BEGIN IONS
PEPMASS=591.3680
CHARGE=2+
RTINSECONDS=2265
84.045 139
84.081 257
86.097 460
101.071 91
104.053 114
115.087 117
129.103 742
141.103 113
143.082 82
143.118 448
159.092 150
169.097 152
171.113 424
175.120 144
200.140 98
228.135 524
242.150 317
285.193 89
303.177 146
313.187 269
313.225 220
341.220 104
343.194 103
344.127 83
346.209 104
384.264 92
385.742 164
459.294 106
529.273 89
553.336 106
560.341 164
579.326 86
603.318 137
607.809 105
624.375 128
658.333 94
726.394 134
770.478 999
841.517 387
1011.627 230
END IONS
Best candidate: VAGLAPLTLQAK, secure, 99%
PTMs: none; Intensity explained: 79%; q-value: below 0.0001; Neutral mass: 1180.721 Da
Peak annotations: 84.05 immonium Q-NH3; 84.08 immonium K-NH3; 86.10 immonium L/I; 101.07 immonium Q; 129.10 y1-H2O; 141.10 internal AP-CO; 143.12 a2; 169.10 internal AP; 171.11 b2; 200.14 a3; 228.14 b3; 242.15 internal LQ; 313.19 internal LQA; 313.23 a4; 341.22 b4; 346.21 y3; 385.74 y7²⁺; 459.29 y4; 553.34 internal PLTLQ; 560.34 y5; 624.38 internal PLTLQA; 770.48 y7; 841.52 y8; 1011.63 y10

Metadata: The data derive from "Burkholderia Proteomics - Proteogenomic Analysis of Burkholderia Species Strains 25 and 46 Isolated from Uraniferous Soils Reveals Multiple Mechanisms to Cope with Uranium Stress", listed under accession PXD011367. Source organism: Burkholderia sp. H5.7(2011). Sample details: strain: SRS-46; genome: SAMN08567954; material: cells; treatment: untreated (no uranium); dose: 0 µM uranium; time: 1 day; medium: 4 M medium with 0.04% yeast extract. Protease for the digest: trypsin. Measurements were performed with Q Exactive as the instrument.